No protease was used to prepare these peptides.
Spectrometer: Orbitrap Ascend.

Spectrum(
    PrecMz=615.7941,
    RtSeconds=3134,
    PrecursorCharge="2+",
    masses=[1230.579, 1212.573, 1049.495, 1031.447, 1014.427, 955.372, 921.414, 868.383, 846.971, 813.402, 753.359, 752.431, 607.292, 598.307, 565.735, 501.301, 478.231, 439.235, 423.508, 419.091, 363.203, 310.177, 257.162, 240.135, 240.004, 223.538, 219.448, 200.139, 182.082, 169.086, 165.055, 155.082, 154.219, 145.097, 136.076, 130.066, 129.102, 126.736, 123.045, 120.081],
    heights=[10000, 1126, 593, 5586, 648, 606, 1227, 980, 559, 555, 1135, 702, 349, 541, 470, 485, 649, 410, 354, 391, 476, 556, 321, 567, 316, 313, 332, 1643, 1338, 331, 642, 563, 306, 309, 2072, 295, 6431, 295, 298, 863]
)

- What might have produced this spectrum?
  AKYDWEQKY
Reliability: confident

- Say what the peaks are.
  136.08 (imm Y); 182.08 (y1+); 200.14 (b2+); 310.18 (y2+); 363.20 (b3+); 478.23 (b4+); 753.36 (y5+); 868.38 (y6+); 921.41 (b7+); 1014.43 (y7-NH3+); 1031.45 (y7+); 1230.58 (precursor+)